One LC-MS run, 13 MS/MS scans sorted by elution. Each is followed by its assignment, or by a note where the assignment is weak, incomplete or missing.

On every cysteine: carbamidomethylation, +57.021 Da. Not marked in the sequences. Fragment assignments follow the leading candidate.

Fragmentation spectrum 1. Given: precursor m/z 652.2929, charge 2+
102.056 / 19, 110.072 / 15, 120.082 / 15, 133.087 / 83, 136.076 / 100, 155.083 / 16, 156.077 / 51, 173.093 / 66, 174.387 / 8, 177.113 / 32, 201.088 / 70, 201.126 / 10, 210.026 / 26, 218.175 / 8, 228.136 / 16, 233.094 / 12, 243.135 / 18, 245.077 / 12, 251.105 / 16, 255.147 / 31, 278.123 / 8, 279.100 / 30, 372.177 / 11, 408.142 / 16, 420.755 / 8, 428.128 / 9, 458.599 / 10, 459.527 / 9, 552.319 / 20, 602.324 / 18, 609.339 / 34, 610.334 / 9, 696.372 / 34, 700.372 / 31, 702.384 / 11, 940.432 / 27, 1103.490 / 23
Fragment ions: y1 at 156.077 | y2 at 255.147 | y5 at 552.319 | y6 at 609.339 | y7 at 696.372 | y9 at 940.432 | b2 at 201.088 | a2 at 173.093 | int. GP at 155.083 | int. SI at 201.126 | int. DE at 245.077 | int. YD-28 at 251.105 | int. YD at 279.100 | int. EYD at 408.142 | Imm-E at 102.056 | Imm-H at 110.072 | Imm-Y at 136.076
Candidates, best first:
1) AEYDESGPSIVH 99%
Chemical formula: C56H82N14O22; Monoisotopic mass: 1302.5728 Da; Mass error: -1.2 ppm; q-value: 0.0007

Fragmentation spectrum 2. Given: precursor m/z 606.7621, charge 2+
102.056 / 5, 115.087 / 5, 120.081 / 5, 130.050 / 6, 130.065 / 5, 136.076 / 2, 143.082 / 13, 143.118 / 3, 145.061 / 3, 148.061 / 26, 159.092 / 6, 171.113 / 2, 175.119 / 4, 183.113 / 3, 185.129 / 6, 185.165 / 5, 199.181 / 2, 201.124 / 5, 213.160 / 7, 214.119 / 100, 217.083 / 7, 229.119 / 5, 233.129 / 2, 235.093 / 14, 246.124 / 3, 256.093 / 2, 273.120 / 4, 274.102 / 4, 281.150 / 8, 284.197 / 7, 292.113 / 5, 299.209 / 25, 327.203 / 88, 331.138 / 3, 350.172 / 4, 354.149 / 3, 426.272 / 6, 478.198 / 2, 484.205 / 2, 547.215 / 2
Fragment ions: y1 at 148.061 | y2 at 235.093 | y3 at 292.113 | y4 at 478.198 | b2 at 229.119 | y1-18 at 130.050 | y2-18 at 217.083 | y3-18 at 274.102 | y5-18 at 547.215 | b5-17 at 484.205 | a2 at 201.124 | int. TGN at 273.120 | int. SWG at 331.138 | Imm-E at 102.056 | Imm-F at 120.081 | Imm-W at 159.092
Candidates, best first:
1) LDTGNFSWGSE 99%
Chemical formula: C53H73N13O20; Monoisotopic mass: 1211.5095 Da; Mass error: +0.1 ppm; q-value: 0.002; From protein: 40S ribosomal protein S8 (AXG93_4343s1180, A0A176VVF4); Protein positions: 61-71; Species: Marchantia polymorpha

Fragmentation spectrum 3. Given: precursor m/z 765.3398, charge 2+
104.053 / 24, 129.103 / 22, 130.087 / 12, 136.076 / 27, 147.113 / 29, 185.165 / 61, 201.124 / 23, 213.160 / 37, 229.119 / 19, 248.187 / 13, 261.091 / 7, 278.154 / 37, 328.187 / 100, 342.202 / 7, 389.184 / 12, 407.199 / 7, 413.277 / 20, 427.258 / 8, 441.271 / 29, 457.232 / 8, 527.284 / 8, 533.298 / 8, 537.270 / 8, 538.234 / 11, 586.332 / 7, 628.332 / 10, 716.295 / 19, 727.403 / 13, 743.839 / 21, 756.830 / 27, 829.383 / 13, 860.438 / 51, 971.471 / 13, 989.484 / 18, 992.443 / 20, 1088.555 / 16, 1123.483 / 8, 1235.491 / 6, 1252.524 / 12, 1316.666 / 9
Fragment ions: y1 at 147.113 | y2 at 278.154 | y3 at 407.199 | y4 at 538.234 | b6 at 716.295 | b7 at 829.383 | b8 at 992.443 | b9 at 1123.483 | b10 at 1252.524 | y1-18 at 129.103 | y1-17 at 130.087 | y3-18 at 389.184 | b10-17 at 1235.491 | prec-17(2+) at 756.830 | Imm-M at 104.053 | Imm-Y at 136.076
Candidates, best first:
1) [Carbamyl]-TREGNDLYMEMK 75%

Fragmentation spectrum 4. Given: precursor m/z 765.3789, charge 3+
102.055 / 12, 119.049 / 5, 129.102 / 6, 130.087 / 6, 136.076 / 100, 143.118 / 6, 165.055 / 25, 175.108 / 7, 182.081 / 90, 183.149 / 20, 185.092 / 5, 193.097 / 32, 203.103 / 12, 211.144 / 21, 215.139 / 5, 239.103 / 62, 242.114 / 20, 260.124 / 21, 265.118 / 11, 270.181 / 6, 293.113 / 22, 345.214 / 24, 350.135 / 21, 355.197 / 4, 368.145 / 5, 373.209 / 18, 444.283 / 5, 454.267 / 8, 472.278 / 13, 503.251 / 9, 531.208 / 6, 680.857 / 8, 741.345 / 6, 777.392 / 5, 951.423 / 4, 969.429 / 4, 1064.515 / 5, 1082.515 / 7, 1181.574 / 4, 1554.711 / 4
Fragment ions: y1 at 182.081 | y2 at 239.103 | y3 at 368.145 | y4 at 531.208 | y6 at 741.345 | b2 at 203.103 | b3 at 260.124 | b4 at 373.209 | b5 at 472.278 | b16(2+) at 777.392 | y3-18 at 350.135 | b2-18 at 185.092 | b3-18 at 242.114 | b4-18 at 355.197 | b5-18 at 454.267 | a2 at 175.108 | a4 at 345.214 | a5 at 444.283 | int. PI-28 at 183.149 | int. PI at 211.144 | int. YE-28 at 265.118 | int. GIV at 270.181 | int. YE at 293.113 | int. PIYE at 503.251 | Imm-E at 102.055 | Imm-Y at 136.076
Candidates, best first:
1) TTGIVLDSGDGVTHTVPIYEGY 90%
Chemical formula: C102H156N24O36; Monoisotopic mass: 2293.1114 Da; Mass error: +1.5 ppm; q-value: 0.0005

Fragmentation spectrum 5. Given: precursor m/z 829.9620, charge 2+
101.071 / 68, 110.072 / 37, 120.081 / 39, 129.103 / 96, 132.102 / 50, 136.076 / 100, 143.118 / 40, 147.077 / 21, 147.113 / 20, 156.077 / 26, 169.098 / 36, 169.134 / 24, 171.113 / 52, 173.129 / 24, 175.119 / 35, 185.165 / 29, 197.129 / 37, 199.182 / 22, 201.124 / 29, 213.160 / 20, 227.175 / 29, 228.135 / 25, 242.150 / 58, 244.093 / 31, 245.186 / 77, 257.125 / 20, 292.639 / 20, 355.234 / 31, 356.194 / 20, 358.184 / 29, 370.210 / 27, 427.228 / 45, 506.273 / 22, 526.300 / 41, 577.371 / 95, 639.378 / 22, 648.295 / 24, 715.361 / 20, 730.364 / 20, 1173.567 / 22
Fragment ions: y1 at 132.102 | y2 at 245.186 | b2 at 171.113 | b3 at 242.150 | b5 at 370.210 | b6 at 427.228 | b7 at 526.300 | b8 at 639.378 | y2-18 at 227.175 | y3-18 at 355.234 | a2 at 143.118 | int. VAG at 228.135 | int. AGAG at 257.125 | Imm-Q at 101.071 | Imm-Y at 136.076
Candidates, best first:
1) AVAGAGVLAGYDQLQIL 99%
Chemical formula: C75H123N19O23; Monoisotopic mass: 1657.9039 Da; Mass error: +3.3 ppm; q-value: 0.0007

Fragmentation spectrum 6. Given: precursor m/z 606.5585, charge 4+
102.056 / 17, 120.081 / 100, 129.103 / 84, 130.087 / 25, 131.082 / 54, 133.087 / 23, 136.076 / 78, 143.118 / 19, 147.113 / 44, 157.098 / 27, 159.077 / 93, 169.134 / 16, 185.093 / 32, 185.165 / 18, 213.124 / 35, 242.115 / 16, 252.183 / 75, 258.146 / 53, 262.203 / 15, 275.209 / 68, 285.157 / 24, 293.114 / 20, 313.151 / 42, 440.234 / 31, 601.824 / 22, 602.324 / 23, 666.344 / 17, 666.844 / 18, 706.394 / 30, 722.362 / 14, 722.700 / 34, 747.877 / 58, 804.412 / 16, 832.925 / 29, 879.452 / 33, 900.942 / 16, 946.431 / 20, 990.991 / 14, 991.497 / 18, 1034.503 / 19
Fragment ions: y1 at 147.113 | y2 at 275.209 | y10(2+) at 601.824 | y11(2+) at 666.344 | y12(2+) at 747.877 | y13(2+) at 804.412 | y14(2+) at 832.925 | y18(2+) at 990.991 | y19(2+) at 1034.503 | y20(3+) at 722.362 | b2 at 159.077 | b3 at 258.146 | y1-18 at 129.103 | y1-17 at 130.087 | a2 at 131.082 | int. PS-28 at 157.098 | int. PS at 185.093 | int. PSG at 242.115 | int. YE at 293.114 | int. PSGA at 313.151 | Imm-E at 102.056 | Imm-Y at 136.076 | y10(2+) iso1 at 602.324 | y11(2+) iso1 at 666.844 | y20(3+) iso1 at 722.700 | y18(2+) iso1 at 991.497
Candidates, best first:
1) SAVPSGASTGIYEALELRDDDKK via the M+1 peak 99%
Chemical formula: C103H168N28O39; Monoisotopic mass: 2421.2023 Da; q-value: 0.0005; From protein: phosphopyruvate hydratase (AXG93_2839s1230, A0A176VEL9); Protein positions: 82-104; Species: Marchantia polymorpha

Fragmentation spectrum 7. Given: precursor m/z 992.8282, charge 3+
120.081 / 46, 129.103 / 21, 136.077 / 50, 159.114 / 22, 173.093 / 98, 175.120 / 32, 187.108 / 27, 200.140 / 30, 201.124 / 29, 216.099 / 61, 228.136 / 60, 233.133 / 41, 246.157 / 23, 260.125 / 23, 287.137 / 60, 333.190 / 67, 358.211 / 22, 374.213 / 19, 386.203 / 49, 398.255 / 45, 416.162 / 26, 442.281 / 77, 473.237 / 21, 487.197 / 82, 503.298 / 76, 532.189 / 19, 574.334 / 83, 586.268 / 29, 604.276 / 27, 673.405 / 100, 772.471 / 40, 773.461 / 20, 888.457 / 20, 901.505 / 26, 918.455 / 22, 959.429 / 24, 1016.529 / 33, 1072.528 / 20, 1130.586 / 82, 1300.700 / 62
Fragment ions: y1 at 175.120 | y2 at 246.157 | y3 at 333.190 | y5 at 503.298 | y6 at 574.334 | y7 at 673.405 | y8 at 772.471 | y9 at 901.505 | y10 at 1016.529 | y11 at 1130.586 | y13 at 1300.700 | b3 at 216.099 | b4 at 287.137 | b5 at 386.203 | b6 at 473.237 | b7 at 604.276 | b7-18 at 586.268 | a5 at 358.211 | int. VS-28 at 159.114 | int. VS at 187.108 | int. LN-28 at 200.140 | int. TV at 201.124 | int. LN at 228.136 | int. PGMMD at 532.189
Candidates, best first:
1) SGAAVSMPGMMDTVLNLGLNDEVVAGLSAR via the M+1 peak 98%
Chemical formula: C124H211N35O43S3; Monoisotopic mass: 2974.4562 Da; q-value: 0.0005

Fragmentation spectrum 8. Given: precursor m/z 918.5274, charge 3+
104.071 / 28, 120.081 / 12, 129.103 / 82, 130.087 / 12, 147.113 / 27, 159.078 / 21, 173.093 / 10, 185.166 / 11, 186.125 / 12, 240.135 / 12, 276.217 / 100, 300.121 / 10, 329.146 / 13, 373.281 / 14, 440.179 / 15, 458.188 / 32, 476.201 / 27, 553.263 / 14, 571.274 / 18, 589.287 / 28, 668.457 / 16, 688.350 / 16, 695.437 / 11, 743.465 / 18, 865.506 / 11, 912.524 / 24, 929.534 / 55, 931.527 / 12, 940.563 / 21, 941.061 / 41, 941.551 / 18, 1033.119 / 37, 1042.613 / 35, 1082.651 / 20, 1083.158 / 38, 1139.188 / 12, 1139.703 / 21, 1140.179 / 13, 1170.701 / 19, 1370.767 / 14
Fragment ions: y1 at 147.113 | y3 at 373.281 | y7 at 743.465 | y9 at 929.534 | y10 at 1042.613 | y11 at 1170.701 | y13 at 1370.767 | y18(2+) at 940.563 | y20(2+) at 1033.119 | y21(2+) at 1082.651 | y22(2+) at 1139.188 | y25(3+) at 865.506 | b2 at 159.078 | b5 at 476.201 | b6 at 589.287 | b7 at 688.350 | b18(2+) at 912.524 | y1-18 at 129.103 | y1-17 at 130.087 | b4-18 at 329.146 | b5-18 at 458.188 | b6-18 at 571.274 | int. GK at 186.125 | y18(2+) iso1 at 941.061 | y21(2+) iso1 at 1083.158
Candidates, best first:
1) SASTEIVGKPTVLVAEKLGEAGLELLK via the M+1 peak 90%
Chemical formula: C123H214N30O40; Monoisotopic mass: 2751.5634 Da; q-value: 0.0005; From protein: D-3-phosphoglycerate dehydrogenase (AXG93_1333s1150, A0A176WQX5); Protein positions: 81-107; Species: Marchantia polymorpha

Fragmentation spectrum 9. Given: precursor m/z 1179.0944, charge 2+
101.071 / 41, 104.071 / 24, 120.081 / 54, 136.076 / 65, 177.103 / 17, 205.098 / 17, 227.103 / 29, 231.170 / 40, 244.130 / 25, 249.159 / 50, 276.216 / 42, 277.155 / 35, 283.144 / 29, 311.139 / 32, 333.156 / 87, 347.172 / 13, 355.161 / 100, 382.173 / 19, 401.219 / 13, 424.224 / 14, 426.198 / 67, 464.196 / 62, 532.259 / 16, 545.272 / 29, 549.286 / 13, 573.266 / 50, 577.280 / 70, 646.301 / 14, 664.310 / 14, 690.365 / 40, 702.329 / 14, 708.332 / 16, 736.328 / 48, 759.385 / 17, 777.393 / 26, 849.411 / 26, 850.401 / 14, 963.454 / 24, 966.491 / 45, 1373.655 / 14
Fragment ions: y2 at 231.170 | y8 at 966.491 | b2 at 205.098 | b3 at 333.156 | b4 at 464.196 | b5 at 577.280 | b6 at 690.365 | b7 at 777.393 | b9 at 963.454 | b7-18 at 759.385 | a2 at 177.103 | a5 at 549.286 | int. PE at 227.103 | int. YL-28 at 249.159 | int. YL at 277.155 | int. FY-28 at 283.144 | int. FY at 311.139 | int. QAF at 347.172 | int. PEQ at 355.161 | int. AFY at 382.173 | int. FYL at 424.224 | int. PEQA at 426.198 | int. PEQAF at 573.266 | int. PEQAFY at 736.328 | Imm-Q at 101.071 | Imm-F at 120.081 | Imm-Y at 136.076
Candidates, best first:
1) GFQMILSGELDSLPEQAFYLV 90%
Chemical formula: C109H165N23O33S; Monoisotopic mass: 2356.1661 Da; Mass error: +3.5 ppm; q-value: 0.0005; From protein: ATP synthase subunit beta, chloroplastic (atpB, P06284); Protein positions: 455-475; Species: Marchantia polymorpha

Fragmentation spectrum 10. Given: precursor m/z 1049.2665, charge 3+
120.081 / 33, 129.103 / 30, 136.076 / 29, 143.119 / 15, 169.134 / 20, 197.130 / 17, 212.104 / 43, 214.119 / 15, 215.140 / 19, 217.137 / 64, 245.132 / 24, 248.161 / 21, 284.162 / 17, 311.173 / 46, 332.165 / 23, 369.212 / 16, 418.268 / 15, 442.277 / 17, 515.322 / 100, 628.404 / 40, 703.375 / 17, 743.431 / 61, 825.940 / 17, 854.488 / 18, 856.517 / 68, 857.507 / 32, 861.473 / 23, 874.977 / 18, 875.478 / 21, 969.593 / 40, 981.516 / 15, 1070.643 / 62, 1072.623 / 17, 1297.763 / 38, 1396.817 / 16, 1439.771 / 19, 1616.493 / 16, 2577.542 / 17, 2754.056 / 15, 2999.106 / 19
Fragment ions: y2 at 248.161 | y4 at 418.268 | y5 at 515.322 | y6 at 628.404 | y7 at 743.431 | y8 at 856.517 | y9 at 969.593 | y10 at 1070.643 | y12 at 1297.763 | y13 at 1396.817 | b2 at 245.132 | b3 at 332.165 | b8 at 875.478 | b16(2+) at 874.977 | b18(2+) at 981.516 | y1-18 at 129.103 | a2 at 217.137 | int. PV-28 at 169.134 | int. PV at 197.130 | int. PN at 212.104 | int. NV at 214.119 | int. LT at 215.140 | int. SPV at 284.162 | int. PNV at 311.173 | int. PGLT at 369.212 | Imm-Y at 136.076
Candidates, best first:
1) MISPVPIHLSIYSPNVVNLTLIDLPGLTK via the M+1 peak 98%
Chemical formula: C146H242N34O40S; Monoisotopic mass: 3143.7668 Da; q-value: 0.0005

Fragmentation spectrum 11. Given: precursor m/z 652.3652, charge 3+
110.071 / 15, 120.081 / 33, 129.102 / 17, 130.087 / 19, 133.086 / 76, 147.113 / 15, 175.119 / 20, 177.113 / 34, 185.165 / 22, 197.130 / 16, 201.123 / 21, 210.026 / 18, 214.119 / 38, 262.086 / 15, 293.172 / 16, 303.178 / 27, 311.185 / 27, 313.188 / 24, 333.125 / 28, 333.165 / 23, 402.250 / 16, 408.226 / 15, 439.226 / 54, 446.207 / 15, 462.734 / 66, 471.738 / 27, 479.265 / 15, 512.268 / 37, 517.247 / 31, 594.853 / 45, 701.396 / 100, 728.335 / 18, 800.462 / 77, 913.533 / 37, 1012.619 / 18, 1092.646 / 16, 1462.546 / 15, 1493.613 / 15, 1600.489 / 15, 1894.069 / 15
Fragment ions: y1 at 175.119 | y3 at 303.178 | y4 at 402.250 | y7 at 701.396 | y8 at 800.462 | y9 at 913.533 | y10 at 1012.619 | b2 at 262.086 | b3 at 333.125 | b4 at 446.207 | b5 at 517.247 | b7 at 728.335
Candidates, best first:
1) M[Oxidation]NAIAPNLTVLVGELVGAR via the M+1 peak 99%
Chemical formula: C85H148N24O26S; Monoisotopic mass: 1953.0717 Da; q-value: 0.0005; From protein: Nop domain-containing protein (AXG93_3105s1200, A0A176WKQ4); Protein positions: 375-393; Species: Marchantia polymorpha

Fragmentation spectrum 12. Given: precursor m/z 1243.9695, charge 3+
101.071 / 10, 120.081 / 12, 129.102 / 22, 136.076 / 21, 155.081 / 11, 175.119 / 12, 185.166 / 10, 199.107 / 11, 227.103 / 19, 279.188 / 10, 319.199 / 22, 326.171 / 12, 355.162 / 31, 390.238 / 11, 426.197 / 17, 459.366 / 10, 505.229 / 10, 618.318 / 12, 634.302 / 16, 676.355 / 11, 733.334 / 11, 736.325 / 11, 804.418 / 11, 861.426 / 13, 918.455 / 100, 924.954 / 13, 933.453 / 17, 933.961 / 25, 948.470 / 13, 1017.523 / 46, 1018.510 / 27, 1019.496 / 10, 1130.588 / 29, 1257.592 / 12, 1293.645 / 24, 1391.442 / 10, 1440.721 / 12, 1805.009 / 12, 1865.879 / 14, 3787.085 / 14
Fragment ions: y3 at 319.199 | y4 at 390.238 | y6 at 634.302 | y8 at 861.426 | y9 at 918.455 | y10 at 1017.523 | y11 at 1130.588 | y12 at 1293.645 | y13 at 1440.721 | y17 at 1865.879 | y17(2+) at 933.453 | b6 at 676.355 | b7 at 804.418 | y1-18 at 129.102 | y17-17(2+) at 924.954 | b3-18 at 326.171 | int. PE-28 at 199.107 | int. PE at 227.103 | int. PEQA at 426.197 | int. PEQAFY at 736.325 | Imm-Q at 101.071 | Imm-F at 120.081 | Imm-Y at 136.076 | y17(2+) iso1 at 933.961
Candidates, best first:
1) ETIKGFQMILSGELDSLPEQAFYLVGNIDEATAK via the M+2 peak 90%
Chemical formula: C167H263N39O55S; Monoisotopic mass: 3726.8702 Da; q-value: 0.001; From protein: ATP synthase subunit beta, chloroplastic (atpB, P06284); Protein positions: 451-484; Species: Marchantia polymorpha

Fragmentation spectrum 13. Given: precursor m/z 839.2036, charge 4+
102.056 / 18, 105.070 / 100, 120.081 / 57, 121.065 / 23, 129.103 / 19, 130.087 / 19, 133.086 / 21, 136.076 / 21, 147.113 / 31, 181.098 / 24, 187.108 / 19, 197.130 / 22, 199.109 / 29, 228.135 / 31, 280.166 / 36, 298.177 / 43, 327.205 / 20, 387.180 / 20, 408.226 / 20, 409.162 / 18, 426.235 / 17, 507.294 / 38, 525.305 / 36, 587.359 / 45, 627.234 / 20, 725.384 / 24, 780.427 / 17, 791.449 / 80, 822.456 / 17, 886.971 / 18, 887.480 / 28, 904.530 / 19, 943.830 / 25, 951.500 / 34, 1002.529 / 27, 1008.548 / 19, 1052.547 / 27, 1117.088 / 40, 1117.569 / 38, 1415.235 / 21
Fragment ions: y1 at 147.113 | y5 at 587.359 | y7 at 791.449 | y8 at 904.530 | y15(2+) at 822.456 | y17(2+) at 951.500 | y19(2+) at 1052.547 | y20(2+) at 1117.088 | b3 at 228.135 | b5 at 426.235 | b6 at 525.305 | y1-18 at 129.103 | y1-17 at 130.087 | b5-18 at 408.226 | b6-18 at 507.294 | int. PT-18 at 181.098 | int. VP at 197.130 | int. PT at 199.109 | int. VPT-18 at 280.166 | int. VPT at 298.177 | Imm-E at 102.056 | Imm-F at 120.081
Candidates, best first:
1) AGVPTVPGSAGLIETTEEAVRVANEIGFPVMIK via the M+1 peak 75%
2) AGVPTVPGSAGLIETTEEAVRVAN[Deamidated]EIGFPVMIK 15%
Either deamidation, or the instrument picked a heavier isotope.
From protein: Biotin carboxylase (AXG93_669s1170, A0A176W9Z8); Protein positions: 223-255; Species: Marchantia polymorpha

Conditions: Species: Marchantia polymorpha. The digestion used trypsin. Precursors were fragmented using HCD; instrument: Q Exactive.